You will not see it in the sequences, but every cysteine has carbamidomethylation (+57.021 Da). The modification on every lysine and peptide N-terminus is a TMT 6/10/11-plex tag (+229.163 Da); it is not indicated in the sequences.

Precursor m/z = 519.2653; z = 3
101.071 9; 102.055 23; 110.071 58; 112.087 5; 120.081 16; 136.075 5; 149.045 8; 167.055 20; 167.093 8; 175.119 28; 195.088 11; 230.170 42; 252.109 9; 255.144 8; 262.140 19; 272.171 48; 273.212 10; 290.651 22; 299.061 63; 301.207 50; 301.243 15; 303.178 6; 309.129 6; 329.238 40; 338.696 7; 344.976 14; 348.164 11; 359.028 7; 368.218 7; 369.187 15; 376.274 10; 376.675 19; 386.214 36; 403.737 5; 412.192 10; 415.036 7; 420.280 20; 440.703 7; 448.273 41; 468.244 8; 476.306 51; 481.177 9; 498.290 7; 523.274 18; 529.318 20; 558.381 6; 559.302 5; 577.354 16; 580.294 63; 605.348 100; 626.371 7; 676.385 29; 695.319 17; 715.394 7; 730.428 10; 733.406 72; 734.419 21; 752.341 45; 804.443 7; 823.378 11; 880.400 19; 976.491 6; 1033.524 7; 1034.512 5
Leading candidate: VFEAGAGDGHNPR 99%
Modified residues: only the fixed ones; Mass error: -0.1 ppm; Matched intensity: 70%; Bond coverage: 12 of 12; From protein: Leucine--tRNA ligase, cytoplasmic (LARS, A0A8V0Z3U7); Protein's organism: Gallus gallus; Measured neutral mass: 1554.774 Da; Order not fixed by the main ion series: none
Fragment annotation: 102.055 [immonium E] | 110.071 [immonium H] | 112.087 [immonium R-NH3] | 120.081 [immonium F] | 167.093 [internal GH-CO] | 175.119 [y1] | 195.088 [internal GH] | 230.170 [cleaved tag] | 252.109 [internal HN] | 255.144 [y2-NH3] | 262.140 [y4++] | 272.171 [y2] | 290.651 [y5++] | 301.243 [a1] | 309.129 [internal GHN] | 329.238 [b1] | 348.164 [y6++] | 369.187 [y3-NH3] | 376.675 [y7++] | 386.214 [y3] | 412.192 [y8++] | 440.703 [y9++] | 476.306 [b2] | 523.274 [y4] | 577.354 [a3] | 580.294 [y5] | 605.348 [b3] | 676.385 [b4] | 695.319 [y6] | 715.394 [b5-H2O] | 733.406 [b5] | 752.341 [y7] | 804.443 [b6] | 823.378 [y8] | 880.400 [y9] | 976.491 [b8]

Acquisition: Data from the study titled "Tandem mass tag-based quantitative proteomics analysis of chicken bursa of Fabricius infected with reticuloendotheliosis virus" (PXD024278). Organism of origin: Gallus gallus. Sample details: strain: specific-pathogen-free chicken; material: bursa of Fabricius; fraction: 5. Digestion protease: trypsin. Peptides were fragmented with HCD and the spectra were recorded on Q Exactive Plus.